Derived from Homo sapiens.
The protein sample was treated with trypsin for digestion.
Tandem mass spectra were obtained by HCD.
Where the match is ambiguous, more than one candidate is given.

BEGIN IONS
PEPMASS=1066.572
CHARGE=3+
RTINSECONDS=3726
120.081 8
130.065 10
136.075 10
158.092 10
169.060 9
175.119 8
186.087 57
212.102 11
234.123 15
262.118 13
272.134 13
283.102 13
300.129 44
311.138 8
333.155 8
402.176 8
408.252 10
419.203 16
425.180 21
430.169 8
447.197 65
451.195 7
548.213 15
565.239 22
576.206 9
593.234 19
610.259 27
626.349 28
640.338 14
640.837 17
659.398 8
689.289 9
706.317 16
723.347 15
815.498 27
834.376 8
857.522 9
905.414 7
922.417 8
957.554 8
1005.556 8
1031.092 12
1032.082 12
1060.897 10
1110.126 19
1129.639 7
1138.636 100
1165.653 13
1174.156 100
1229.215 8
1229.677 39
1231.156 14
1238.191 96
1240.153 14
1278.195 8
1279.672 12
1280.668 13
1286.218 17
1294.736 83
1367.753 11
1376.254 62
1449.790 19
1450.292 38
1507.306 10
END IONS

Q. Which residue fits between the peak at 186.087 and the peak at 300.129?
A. The residue mass of asparagine (N) is 114.043, which matches the gap of 114.042.

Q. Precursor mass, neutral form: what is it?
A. 3196.694 Da, obtained as 3 × (m/z − 1.00728).

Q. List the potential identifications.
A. NANFYLQAGSAFAEMKIKGLLDRKGLWR
ID confidence: confident
Competing matches: none in contention

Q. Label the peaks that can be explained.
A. F immonium at 120.081, Y immonium at 136.075, a2 at 158.092, b2-NH3 at 169.060, y1 at 175.119, b2 at 186.087, int NF-CO at 234.123, int NF at 262.118, a3 at 272.134, b3-NH3 at 283.102, b3 at 300.129, int FY at 311.138, int ANF at 333.155, y6++ at 408.252, a4 at 419.203, int NFY at 425.180, b4-NH3 at 430.169, b4 at 447.197, b5-NH3 at 593.234, b5 at 610.259, y5 at 659.398, b6-NH3 at 706.317, b6 at 723.347, y6 at 815.498, b7-NH3 at 834.376, y14++ at 857.522, b8-NH3 at 905.414, y16++ at 957.554, y17++ at 1031.092, parent-NH3+++ at 1060.897, y19++ at 1110.126, y20-H2O++ at 1129.639, y20++ at 1138.636, y21++ at 1174.156, y22-NH3++ at 1229.677, y22++ at 1238.191, y23-NH3++ at 1286.218, y23++ at 1294.736, y24-NH3++ at 1367.753, y24++ at 1376.254, y25++ at 1449.790, y25++ M+1 at 1450.292

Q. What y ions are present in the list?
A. y1, y5, y6, y14, y16, y17, y19, y20, y21, y22, y23, y24 and y25.

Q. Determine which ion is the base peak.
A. For m/z 1138.636, the assignment is y20++: the last 20 residues (GSAFAEMKIKGLLDRKGLWR), charge 2+.

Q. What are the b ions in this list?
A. b2, b3, b4, b5 and b6.